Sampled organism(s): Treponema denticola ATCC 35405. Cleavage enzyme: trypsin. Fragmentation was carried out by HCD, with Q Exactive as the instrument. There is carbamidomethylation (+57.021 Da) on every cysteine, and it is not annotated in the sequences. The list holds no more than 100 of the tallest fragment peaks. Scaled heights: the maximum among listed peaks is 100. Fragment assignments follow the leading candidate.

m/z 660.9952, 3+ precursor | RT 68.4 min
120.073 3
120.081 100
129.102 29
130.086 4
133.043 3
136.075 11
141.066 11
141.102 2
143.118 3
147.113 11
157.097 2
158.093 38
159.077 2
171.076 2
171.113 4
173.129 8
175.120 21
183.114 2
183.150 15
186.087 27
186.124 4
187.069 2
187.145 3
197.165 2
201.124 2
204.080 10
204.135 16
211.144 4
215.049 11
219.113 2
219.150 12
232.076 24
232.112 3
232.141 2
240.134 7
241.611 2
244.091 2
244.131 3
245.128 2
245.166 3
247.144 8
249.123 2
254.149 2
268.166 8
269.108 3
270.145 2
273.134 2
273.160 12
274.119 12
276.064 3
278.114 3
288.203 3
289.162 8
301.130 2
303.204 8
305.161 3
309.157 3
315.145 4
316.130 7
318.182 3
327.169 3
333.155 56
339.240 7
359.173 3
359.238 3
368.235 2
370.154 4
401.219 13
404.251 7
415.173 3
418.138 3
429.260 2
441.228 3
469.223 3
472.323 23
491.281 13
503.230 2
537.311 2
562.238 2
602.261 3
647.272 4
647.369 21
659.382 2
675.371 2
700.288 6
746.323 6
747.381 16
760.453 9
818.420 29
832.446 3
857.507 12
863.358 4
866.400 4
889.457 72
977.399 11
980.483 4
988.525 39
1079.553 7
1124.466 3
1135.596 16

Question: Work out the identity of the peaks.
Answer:
Imm-F: 120.08
y1-H2O: 129.10
y1-NH3: 130.09
Imm-C(cam): 133.04
Imm-Y: 136.08
y1: 147.11
y2-H2O: 186.12
a2: 204.08
y2: 204.14
b2: 232.08
int(GVS): 244.13
int(PLG): 268.17
y3: 303.20
int(NFP): 359.17
int(TMH): 370.15
y4: 404.25
int(HYN): 415.17
y9++: 429.26
int(VTMH): 469.22
y5: 491.28
int(HYNF): 562.24
b10-H2O++: 602.26
y7: 647.37
b6: 700.29
y8: 760.45
y9: 857.51
b7: 863.36
b8: 977.40
b9: 1124.47

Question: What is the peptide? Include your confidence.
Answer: ACVTMHYNFPLGVSTVGK
Match confidence: 99%
Runners-up: nothing close

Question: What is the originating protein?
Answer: Glycine reductase complex protein GrdD (grdD, Q73R52), residues 96 to 113.

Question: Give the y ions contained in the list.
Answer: y1, y2, y3, y4, y5, y7, y8 and y9.

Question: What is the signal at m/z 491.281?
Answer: Peak m/z 491.281 -> y5: the last 5 residues (STVGK), charge 1+.

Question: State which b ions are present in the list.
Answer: b2, b6, b7, b8 and b9.